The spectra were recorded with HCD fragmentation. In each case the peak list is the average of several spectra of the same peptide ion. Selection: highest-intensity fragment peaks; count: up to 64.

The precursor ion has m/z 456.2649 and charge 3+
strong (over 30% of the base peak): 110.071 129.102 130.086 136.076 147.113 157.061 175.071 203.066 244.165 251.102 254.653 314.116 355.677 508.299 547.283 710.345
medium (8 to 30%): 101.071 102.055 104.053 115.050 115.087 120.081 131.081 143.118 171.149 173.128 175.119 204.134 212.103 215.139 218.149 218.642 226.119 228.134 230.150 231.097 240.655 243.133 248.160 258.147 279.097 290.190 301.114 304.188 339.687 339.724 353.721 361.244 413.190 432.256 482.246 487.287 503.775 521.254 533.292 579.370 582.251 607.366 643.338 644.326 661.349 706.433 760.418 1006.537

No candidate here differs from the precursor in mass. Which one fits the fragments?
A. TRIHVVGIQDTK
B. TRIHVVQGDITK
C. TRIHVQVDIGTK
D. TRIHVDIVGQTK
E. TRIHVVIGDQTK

B, i.e. TRIHVVQGDITK.

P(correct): 99%
Marked peaks:
- y1 +K, 147.113
- y2 +T, 248.160
- y3 +I, 361.244
- y5 +GD, 533.292
- y6 +Q, 661.349
- y7 +V, 760.418
- b4, 508.299
- b4²⁺, 254.653
- b5 +V, 607.366
- b5²⁺, 304.188
- b6 +V, 706.433
- b6²⁺, 353.721
- b9 +QGD, 1006.537
- b9²⁺, 503.775
- y1-H2O, 129.102
- y1-NH3, 130.086
- y2-H2O, 230.150
- y6-H2O, 643.338
- y6-NH3, 644.326
- a5, 579.370
- internal-QGD, 301.114
- imm(Q), 101.071
- imm(H), 110.071